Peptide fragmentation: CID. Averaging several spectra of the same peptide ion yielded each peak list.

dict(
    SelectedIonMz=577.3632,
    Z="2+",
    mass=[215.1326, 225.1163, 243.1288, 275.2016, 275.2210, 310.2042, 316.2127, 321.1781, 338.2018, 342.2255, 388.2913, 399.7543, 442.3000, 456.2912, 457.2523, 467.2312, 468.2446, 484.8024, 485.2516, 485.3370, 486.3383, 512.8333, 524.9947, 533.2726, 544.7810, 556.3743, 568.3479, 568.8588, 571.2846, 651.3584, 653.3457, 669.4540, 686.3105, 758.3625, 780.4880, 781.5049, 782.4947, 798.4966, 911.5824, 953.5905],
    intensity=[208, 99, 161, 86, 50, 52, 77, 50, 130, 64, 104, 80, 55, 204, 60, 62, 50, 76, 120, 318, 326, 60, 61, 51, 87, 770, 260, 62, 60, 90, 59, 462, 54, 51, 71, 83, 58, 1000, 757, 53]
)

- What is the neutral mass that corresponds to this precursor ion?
  It is 1152.712 Da, since (m/z − 1.00728) × 2 gives that value.

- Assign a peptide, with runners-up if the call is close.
  ELLELAPIKK
Confidence: 99%

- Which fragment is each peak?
  275.2016: y2; 388.2913: y3; 485.3370: y4; 556.3743: y5; 669.4540: y6; 798.4966: y7; 399.7543: y7 2+; 911.5824: y8; 456.2912: y8 2+; 512.8333: y9 2+; 243.1288: b2; 485.2516: b4; 780.4880: y7-H2O; 225.1163: b2-H2O; 338.2018: b3-H2O; 651.3584: b6-H2O; 215.1326: a2; 457.2523: a4; 568.3479: precursor-H2O 2+; 568.8588: precursor-H2O 2+ M+1

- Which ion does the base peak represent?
  Identity of m/z 798.4966: y7 - the last 7 residues (ELAPIKK), charge 1+.

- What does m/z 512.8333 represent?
  The peak at m/z 512.8333 is the ion y9 2+, which here means the last 9 residues (LLELAPIKK), charge 2+.

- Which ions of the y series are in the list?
  y2, y3, y4, y5, y6, y7, y8 and y9.

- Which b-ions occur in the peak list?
  b2 and b4.